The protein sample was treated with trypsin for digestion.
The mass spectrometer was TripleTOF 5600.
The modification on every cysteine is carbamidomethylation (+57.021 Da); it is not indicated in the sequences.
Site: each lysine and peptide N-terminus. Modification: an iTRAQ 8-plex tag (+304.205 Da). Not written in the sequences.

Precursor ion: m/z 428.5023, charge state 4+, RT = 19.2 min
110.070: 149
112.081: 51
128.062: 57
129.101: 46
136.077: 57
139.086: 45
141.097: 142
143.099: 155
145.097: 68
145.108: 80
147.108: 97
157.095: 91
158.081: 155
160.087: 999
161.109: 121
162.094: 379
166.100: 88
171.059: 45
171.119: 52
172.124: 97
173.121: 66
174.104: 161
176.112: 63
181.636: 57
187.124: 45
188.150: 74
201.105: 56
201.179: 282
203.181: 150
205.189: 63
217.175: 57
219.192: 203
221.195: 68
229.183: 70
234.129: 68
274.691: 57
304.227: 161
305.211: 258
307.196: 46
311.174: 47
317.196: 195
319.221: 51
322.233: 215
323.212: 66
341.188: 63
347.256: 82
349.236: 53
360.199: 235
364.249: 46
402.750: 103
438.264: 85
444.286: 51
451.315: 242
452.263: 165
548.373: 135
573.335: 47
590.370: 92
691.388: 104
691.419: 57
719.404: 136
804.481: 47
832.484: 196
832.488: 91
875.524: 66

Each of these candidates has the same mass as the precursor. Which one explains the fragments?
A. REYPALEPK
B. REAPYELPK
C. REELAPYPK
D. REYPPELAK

Answer: C
Matched ions (b and y): 3 for A, 3 for B, 7 for C and 1 for D.

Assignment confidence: almost certain
Peak annotations:
451.315: y1+
548.373: y2+
274.691: y2++
719.404: b3+
360.199: b3++
832.484: b4+
452.263: b5++
573.335: b2-NH3+
136.077: Imm-Y
305.211: cleaved tag